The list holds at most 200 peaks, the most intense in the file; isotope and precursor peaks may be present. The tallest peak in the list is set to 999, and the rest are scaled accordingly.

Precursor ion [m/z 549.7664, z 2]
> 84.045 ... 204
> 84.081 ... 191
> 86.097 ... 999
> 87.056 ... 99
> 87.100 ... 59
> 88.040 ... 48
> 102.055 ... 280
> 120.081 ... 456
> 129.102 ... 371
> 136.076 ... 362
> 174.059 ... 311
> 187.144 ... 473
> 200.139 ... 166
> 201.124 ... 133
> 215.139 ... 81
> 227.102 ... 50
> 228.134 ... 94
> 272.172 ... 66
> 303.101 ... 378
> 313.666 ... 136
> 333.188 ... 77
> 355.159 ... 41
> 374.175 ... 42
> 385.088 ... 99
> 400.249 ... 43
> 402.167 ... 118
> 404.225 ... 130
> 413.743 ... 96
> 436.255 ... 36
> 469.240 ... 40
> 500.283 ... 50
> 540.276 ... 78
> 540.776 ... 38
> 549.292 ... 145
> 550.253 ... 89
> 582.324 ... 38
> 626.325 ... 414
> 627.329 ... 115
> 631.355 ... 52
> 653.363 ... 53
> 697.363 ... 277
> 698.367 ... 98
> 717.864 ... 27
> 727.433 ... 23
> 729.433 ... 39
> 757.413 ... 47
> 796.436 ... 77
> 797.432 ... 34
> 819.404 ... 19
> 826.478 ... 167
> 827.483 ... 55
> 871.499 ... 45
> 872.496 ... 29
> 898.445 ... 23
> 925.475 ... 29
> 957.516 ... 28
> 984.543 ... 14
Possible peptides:
- (+42.01)-MEVAPEQPR [99%]
Modified residues: acetylation on the N-terminus | Formula: C46H75N13O16S | Theoretical neutral mass: 1097.5175 Da | Error: +0.6 ppm | Matched intensity: 33% | Taxon: Mus musculus | Order taken from the database: P5-Q7, P8-R9
Fragment assignments:
| m/z | ion |
|---|---|
| 84.045 | E-18 immonium |
| 102.055 | E immonium |
| 174.059 | b1 |
| 272.172 | y2 |
| 303.101 | b2 |
| 313.666 | y5^2 |
| 355.159 | internal PEQ |
| 374.175 | a3 |
| 402.167 | b3 |
| 626.325 | y5 |
| 627.329 | y5 M+1 |
| 697.363 | y6 |
| 698.367 | y6 M+1 |
| 796.436 | y7 |
| 925.475 | y8 |

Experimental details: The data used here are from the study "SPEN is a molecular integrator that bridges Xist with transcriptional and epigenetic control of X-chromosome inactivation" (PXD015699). The sample was taken from Mus musculus. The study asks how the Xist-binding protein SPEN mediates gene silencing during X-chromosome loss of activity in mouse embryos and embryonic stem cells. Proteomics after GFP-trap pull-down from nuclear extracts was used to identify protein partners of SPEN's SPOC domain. Digestion was done with trypsin. Tandem mass spectra were obtained on Q Exactive HF-X by means of HCD fragmentation.